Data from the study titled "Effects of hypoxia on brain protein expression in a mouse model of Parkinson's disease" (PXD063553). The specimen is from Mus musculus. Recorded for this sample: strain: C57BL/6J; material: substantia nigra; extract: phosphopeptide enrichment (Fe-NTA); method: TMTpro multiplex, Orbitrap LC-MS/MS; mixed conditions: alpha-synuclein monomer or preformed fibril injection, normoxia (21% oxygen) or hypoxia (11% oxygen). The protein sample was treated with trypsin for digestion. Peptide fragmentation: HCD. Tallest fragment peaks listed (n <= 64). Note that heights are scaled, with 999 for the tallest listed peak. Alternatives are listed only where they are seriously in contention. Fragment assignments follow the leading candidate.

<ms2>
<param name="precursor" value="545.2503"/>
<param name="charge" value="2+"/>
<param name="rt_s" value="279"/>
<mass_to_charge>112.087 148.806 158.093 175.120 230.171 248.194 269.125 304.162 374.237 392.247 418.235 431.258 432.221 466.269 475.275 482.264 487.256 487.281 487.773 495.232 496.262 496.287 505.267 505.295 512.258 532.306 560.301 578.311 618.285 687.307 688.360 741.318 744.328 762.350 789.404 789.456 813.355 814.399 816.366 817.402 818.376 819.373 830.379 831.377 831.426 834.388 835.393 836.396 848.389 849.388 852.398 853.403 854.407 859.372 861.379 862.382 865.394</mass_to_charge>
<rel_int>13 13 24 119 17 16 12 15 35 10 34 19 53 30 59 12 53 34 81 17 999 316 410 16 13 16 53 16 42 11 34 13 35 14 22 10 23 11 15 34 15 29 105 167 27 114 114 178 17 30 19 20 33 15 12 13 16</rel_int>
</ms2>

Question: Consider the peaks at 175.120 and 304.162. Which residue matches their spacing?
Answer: The residue mass of glutamate (E) is 129.043, which matches the gap of 129.042.

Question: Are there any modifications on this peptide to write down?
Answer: Yes, the following: a TMTpro tag on the N-terminus and phosphorylation on S2.

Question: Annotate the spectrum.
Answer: R-NH3 immonium = 112.087, y1-NH3 = 158.093, y1 = 175.120, y2 = 304.162, b2-H3PO4 = 431.258, y4 = 432.221, precursor-H3PO4++ = 496.262, b3-H3PO4 = 560.301, b5-H3PO4 = 688.360, b6-H3PO4 = 817.402

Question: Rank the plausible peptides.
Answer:
#1 [TMTpro]-GS[Phospho]EGAER: high
#2 [TMTpro]-S[Phospho]GEGAER: very low
The peaks leave doubt about the order of one residue pair.

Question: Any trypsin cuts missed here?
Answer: Missed sites: 0.

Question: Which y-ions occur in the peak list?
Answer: y1, y2 and y4.

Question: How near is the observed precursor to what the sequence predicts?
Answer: Calculated m/z 545.2485 implies an error of +3.3 ppm.